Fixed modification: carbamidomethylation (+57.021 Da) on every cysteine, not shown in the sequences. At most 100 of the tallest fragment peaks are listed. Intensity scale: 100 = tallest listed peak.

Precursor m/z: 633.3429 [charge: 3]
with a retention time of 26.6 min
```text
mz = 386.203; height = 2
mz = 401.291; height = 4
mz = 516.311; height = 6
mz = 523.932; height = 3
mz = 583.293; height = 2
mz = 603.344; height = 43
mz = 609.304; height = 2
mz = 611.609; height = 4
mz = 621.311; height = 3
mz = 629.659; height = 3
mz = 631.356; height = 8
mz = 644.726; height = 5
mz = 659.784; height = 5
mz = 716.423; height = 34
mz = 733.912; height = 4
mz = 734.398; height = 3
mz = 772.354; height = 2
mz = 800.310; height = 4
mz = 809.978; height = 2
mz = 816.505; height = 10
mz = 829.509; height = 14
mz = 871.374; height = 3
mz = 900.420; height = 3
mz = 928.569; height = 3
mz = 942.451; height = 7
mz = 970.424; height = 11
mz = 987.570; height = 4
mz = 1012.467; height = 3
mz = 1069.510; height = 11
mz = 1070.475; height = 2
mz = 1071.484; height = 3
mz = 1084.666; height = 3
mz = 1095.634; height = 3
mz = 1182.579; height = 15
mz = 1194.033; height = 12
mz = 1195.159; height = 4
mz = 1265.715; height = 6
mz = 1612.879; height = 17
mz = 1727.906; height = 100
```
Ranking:
1) GIDFDEHGVVLISDIIR (0.99)
Calculated mass: 1896.9945 Da
Error: +6.5 ppm
Intensity explained: 70%
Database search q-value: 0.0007
Observed mass: 1897.007 Da
Explained peaks: 401.291 y3 | 516.311 y4 | 603.344 y5 | 716.423 y6 | 829.509 y7 | 871.374 b8 | 928.569 y8 | 970.424 b9 | 1069.510 b10 | 1084.666 y10 | 1182.579 b11 | 1612.879 y14 | 1727.906 y15

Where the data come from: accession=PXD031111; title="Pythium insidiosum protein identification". The sample was sourced from Pythium sp. PV So7. The sample was digested using trypsin. Tandem mass spectra were obtained on Bruker Daltonics micrOTOF series.